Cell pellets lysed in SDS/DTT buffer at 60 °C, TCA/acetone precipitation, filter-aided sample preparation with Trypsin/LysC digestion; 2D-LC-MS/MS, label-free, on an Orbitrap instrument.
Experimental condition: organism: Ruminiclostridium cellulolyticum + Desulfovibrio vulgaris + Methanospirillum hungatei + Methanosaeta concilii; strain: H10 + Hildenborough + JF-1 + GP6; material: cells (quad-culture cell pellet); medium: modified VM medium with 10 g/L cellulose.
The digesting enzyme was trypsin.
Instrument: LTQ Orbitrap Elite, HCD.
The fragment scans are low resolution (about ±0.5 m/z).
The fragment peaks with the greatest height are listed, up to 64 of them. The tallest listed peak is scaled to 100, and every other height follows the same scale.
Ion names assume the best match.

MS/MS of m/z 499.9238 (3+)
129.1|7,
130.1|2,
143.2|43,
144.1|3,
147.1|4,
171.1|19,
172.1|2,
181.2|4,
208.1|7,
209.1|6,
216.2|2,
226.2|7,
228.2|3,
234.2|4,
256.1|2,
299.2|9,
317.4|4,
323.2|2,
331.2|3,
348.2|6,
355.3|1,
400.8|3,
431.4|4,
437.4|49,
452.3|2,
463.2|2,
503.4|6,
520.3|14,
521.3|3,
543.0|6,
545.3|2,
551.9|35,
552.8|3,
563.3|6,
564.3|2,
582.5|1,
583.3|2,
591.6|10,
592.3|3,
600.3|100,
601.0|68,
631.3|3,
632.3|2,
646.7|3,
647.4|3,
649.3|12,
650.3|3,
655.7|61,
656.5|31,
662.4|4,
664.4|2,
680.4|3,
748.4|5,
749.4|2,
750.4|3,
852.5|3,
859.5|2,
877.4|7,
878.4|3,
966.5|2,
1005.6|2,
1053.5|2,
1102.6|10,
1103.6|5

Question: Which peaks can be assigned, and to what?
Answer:
* 129.1 = y1-H2O+
* 143.2 = a2+
* 147.1 = y1+
* 171.1 = b2+
* 234.2 = y2+
* 299.2 = b3+
* 331.2 = y3-NH3+
* 348.2 = y3+
* 463.2 = y4+
* 503.4 = y9++
* 520.3 = y5+
* 521.3 = y5+ iso1
* 551.9 = y10++
* 591.6 = y11-H2O++
* 600.3 = y11++
* 631.3 = y6-H2O+
* 632.3 = y6-H2O+ iso1
* 649.3 = y6+
* 650.3 = y6+ iso1
* 664.4 = y12++
* 748.4 = y7+
* 749.4 = y7+ iso1
* 750.4 = b7+
* 877.4 = y8+
* 878.4 = y8+ iso1
* 1005.6 = y9+
* 1102.6 = y10+
* 1103.6 = y10+ iso1

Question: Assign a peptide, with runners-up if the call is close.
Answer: AVQPPKEVEGDNSK - secure

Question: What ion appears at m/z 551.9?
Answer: mz=551.9; ion=y10++; description=the last 10 residues (PKEVEGDNSK), charge 2+

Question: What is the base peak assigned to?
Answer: You are looking at y11++ at m/z 600.3, which corresponds to the last 11 residues (PPKEVEGDNSK), charge 2+.